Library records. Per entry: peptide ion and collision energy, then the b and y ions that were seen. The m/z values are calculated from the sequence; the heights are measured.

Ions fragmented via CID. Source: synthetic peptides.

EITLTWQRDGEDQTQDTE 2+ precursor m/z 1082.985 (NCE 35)
344.182 2 b3
364.135 4 y3
457.266 7 b4
492.194 12 y4
558.313 12 b5
593.241 27 y5
721.300 15 y6
722.839 4 b12 2+
744.393 5 b6
786.868 8 b13 2+
804.332 5 y13 2+
836.327 37 y7
837.392 25 b14 2+
854.856 16 y14 2+
872.451 12 b7
901.421 33 b15 2+
911.398 22 y15 2+
958.935 56 b16 2+
961.922 43 y16 2+
965.369 6 y8
1009.458 100 b17 2+
1018.464 4 y17 2+
1022.391 28 y9
1028.552 59 b8
1137.418 30 y10
1143.579 40 b9
1200.601 17 b10
1293.519 64 y11
1329.643 86 b11
1421.578 41 y12
1444.670 42 b12
1572.729 65 b13
1607.657 40 y13
1673.777 40 b14
1708.704 26 y14
1801.835 12 b15
1821.789 2 y15
1916.862 3 b16
1922.836 1 y16

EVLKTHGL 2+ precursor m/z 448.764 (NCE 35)
189.123 29 y2
229.118 29 b2
334.708 29 y6 2+
383.216 86 b7 2+
384.242 14 y7 2+
427.230 57 y4
555.325 43 y5
668.409 100 y6
708.404 14 b6

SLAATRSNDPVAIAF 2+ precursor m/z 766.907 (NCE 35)
237.123 2 y2
350.207 2 y3
421.245 2 y4
520.313 2 y5
556.788 2 b11 2+
592.307 41 b12 2+
600.346 5 b6
617.366 10 y6
631.330 5 y12 2+
648.849 100 b13 2+
666.849 7 y13 2+
684.367 76 b14 2+
687.378 3 b7
723.391 5 y14 2+
732.393 4 y7
801.421 4 b8
846.436 2 y8
916.448 15 b9
933.468 3 y9
1112.569 10 b11
1183.607 14 b12
1190.616 1 y11
1296.691 7 b13

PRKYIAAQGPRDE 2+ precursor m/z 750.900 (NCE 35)
254.161 5 b2
365.224 1 b6 2+
493.283 3 b9 2+
541.809 4 b10 2+
545.319 3 b4
560.275 1 y10 2+
573.263 5 y5
619.859 7 b11 2+
624.323 3 y11 2+
658.404 5 b5
677.373 100 b12 2+
701.321 14 y6
702.373 47 y12 2+
729.441 9 b6
772.358 3 y7
800.478 2 b7
843.396 9 y8
928.536 6 b8
956.480 8 y9
985.558 4 b9
1119.543 6 y10
1238.712 2 b11
1247.638 14 y11

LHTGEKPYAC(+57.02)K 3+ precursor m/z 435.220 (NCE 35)
251.150 33 b2
307.143 1 y2
319.652 30 y5 2+
333.682 3 b6 2+
352.198 3 b3
378.181 3 y3
382.208 1 b7 2+
383.699 2 y6 2+
476.731 14 y8 2+
527.255 100 y9 2+
538.262 4 b5
541.244 4 y4
579.274 6 b10 2+
595.785 6 y10 2+
638.297 15 y5
666.357 4 b6

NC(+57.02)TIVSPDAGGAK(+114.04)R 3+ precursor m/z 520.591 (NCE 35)
175.119 2 y1
244.651 2 y3 2+
273.161 2 y4 2+
275.081 23 b2
301.672 8 y5 2+
337.191 11 y6 2+
376.129 5 b3
394.704 1 y7 2+
417.257 6 y2
443.230 45 y8 2+
486.746 35 y9 2+
488.294 5 y3
489.213 10 b4
545.315 10 y4
588.281 10 b5
592.823 42 y11 2+
602.337 21 y5
643.347 100 y12 2+
673.374 6 y6
675.313 4 b6
693.328 1 b13 2+
723.362 3 y13 2+
788.401 2 y7
885.454 5 y8
887.393 5 b8
958.430 1 b9
972.486 3 y9
1071.554 1 y10

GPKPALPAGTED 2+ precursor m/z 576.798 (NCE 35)
263.087 4 y2
282.679 2 b6 2+
283.176 11 b3
364.135 2 y3
395.235 1 b9 2+
421.157 6 y4
445.758 5 b10 2+
451.266 7 b5
492.194 5 y5
499.761 2 y10 2+
510.280 28 b11 2+
548.288 16 y11 2+
564.350 100 b6
589.246 80 y6
661.403 2 b7
702.330 8 y7
732.440 13 b8
789.462 7 b9
870.420 33 y9
890.509 17 b10
998.515 1 y10

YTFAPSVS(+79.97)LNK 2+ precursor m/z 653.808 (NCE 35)
261.156 3 y2
265.118 13 b2
364.173 4 y6 2+
374.240 3 y3
412.187 18 b3
412.699 7 y7 2+
448.218 2 y8 2+
483.224 45 b4
521.752 16 y9 2+
541.238 10 y4
572.276 8 y10 2+
580.277 10 b5
640.307 3 y5
667.309 2 b6
727.339 9 y6
766.377 6 b7
824.391 100 y7
895.428 21 y8
1042.497 32 y9
1046.459 2 b9
1143.545 2 y10
1160.502 8 b10

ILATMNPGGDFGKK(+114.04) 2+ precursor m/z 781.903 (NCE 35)
227.175 2 b2
261.156 6 y1
298.213 2 b3
389.251 5 y2
399.260 5 b4
446.272 8 y3
460.235 2 y8 2+
517.257 4 y9 2+
530.301 7 b5
582.777 3 y10 2+
593.341 24 y4
633.301 18 y11 2+
644.344 15 b6
651.829 1 b13 2+
668.819 33 y12 2+
708.367 8 y5
725.361 21 y13 2+
741.396 4 b7
765.389 7 y6
798.418 1 b8
822.410 7 y7
855.439 2 b9
919.463 100 y8
970.466 10 b10
1033.506 37 y9
1117.535 3 b11
1164.547 11 y10
1174.556 2 b12
1265.594 8 y11
1302.651 8 b13
1336.631 7 y12

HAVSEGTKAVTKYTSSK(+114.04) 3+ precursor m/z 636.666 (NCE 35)
209.103 41 b2
218.114 1 y3 2+
261.156 35 y1
262.627 9 b5 2+
268.637 2 y4 2+
291.138 7 b6 2+
308.172 17 b3
341.661 2 b7 2+
348.188 26 y2
350.169 2 y5 2+
395.204 5 b4
405.709 5 b8 2+
414.217 3 y6 2+
435.220 24 y3
441.227 33 b9 2+
464.740 3 y7 2+
490.762 21 b10 2+
514.275 7 y8 2+
524.246 28 b5
536.267 22 y4
541.285 13 b11 2+
549.793 19 y9 2+
581.268 18 b6
605.333 47 b12 2+
613.841 13 y10 2+
664.364 26 y11 2+
682.315 37 b7
686.865 26 b13 2+
692.875 40 y12 2+
699.331 36 y5
737.388 28 b14 2+
757.396 7 y13 2+
780.904 46 b15 2+
800.912 32 y14 2+
810.410 31 b8
824.420 74 b16 2+
827.426 22 y6
850.447 81 y15 2+
881.448 8 b9
885.965 100 y16 2+
928.473 59 y7
980.516 10 b10
1027.542 34 y8
1081.564 6 b11
1098.579 28 y9
1209.659 1 b12
1226.674 2 y10

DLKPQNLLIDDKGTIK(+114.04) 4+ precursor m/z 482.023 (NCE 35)
227.637 3 b4 2+
229.118 7 b2
261.156 13 y1
335.185 15 y8 3+
348.687 8 b6 2+
357.213 4 b3
372.880 16 y9 3+
374.240 4 y2
388.219 7 y6 2+
405.229 53 b7 2+
410.575 5 y10 3+
445.733 31 y7 2+
448.589 4 y11 3+
454.266 20 b4
461.771 56 b8 2+
465.261 7 b12 3+
475.287 6 y3
502.275 88 y8 2+
518.313 8 b9 2+
523.626 4 y13 3+
532.309 3 y4
555.645 2 b15 3+
558.817 100 y9 2+
566.325 21 y14 3+
575.827 3 b10 2+
582.325 5 b5
604.019 11 y15 3+
615.359 9 y10 2+
633.340 1 b11 2+
672.380 9 y11 2+
696.367 17 b6
697.388 7 b12 2+
725.899 1 b13 2+
775.431 2 y6
776.422 3 b14 2+
809.452 12 b7
890.458 3 y7
922.536 3 b8